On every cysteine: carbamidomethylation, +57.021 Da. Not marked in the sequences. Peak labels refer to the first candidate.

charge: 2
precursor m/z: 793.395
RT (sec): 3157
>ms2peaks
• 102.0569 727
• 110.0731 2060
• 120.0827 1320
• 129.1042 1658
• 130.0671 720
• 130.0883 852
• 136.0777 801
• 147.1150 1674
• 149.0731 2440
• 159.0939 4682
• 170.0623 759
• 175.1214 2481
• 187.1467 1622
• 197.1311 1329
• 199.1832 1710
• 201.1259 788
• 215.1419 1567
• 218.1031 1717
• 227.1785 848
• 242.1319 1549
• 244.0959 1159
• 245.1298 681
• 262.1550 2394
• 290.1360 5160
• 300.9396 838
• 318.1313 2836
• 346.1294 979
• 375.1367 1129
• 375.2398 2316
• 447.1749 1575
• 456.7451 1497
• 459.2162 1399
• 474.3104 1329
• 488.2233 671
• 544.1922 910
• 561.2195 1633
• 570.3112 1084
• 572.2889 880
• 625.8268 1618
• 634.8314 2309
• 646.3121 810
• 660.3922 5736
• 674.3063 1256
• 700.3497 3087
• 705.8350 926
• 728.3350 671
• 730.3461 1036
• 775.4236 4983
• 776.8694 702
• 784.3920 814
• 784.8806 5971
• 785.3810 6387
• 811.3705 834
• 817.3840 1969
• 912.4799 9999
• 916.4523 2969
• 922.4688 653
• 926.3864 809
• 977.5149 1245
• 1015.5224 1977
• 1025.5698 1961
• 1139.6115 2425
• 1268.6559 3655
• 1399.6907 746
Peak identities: 175.12 y1 +R, 262.16 y2 +S, 375.24 y3 +I, 474.31 y4 +V, 660.39 y5 +W, 775.42 y6 +D, 912.48 y7 +H, 456.75 y7++, 1025.57 y8 +I, 1139.61 y9 +N, 570.31 y9++, 1268.66 y10 +E, 634.83 y10++, 1399.69 y11 +M, 700.35 y11++, 318.13 b2 +WM, 447.17 b3 +E, 561.22 b4 +N, 674.31 b5 +I, 811.37 b6 +H, 926.39 b7 +D, 245.13 y2-NH3, 625.83 y10-H2O++, 544.19 b4-NH3, 290.14 a2, 646.31 a5, 784.39 precursor-H2O++, 784.88 precursor-NH3++, 201.13 int IS, 244.10 int EN, 375.14 int MEN, 488.22 int MENI, 102.06 immonium E, 110.07 immonium H, 159.09 immonium W, 785.38 precursor-NH3++ 13C
Peptide matches:
1. WMENIHDWVISR [99%]
Mods: none; Molecular formula: C72H104N20O19S; Calculated monoisotopic mass: 1584.7507 Da; Intensity explained: 71%; Organism: Carnobacterium maltaromaticum
Likely interfering peptide: LTEDLVVSGTFYDK, 2+, precursor 793.91. Ions: 147.12 y1, 215.14 b2, 459.22 b4, 730.35 y6, 817.38 y7, 916.45 y8, 1015.52 y9

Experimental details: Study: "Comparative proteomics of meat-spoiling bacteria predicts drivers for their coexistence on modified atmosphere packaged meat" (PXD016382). Experimental condition: material: bacterial cells; medium: meat simulation medium; time: exponential growth phase. The digest was prepared with trypsin. Fragmentation: HCD; instrument: Q Exactive HF-X.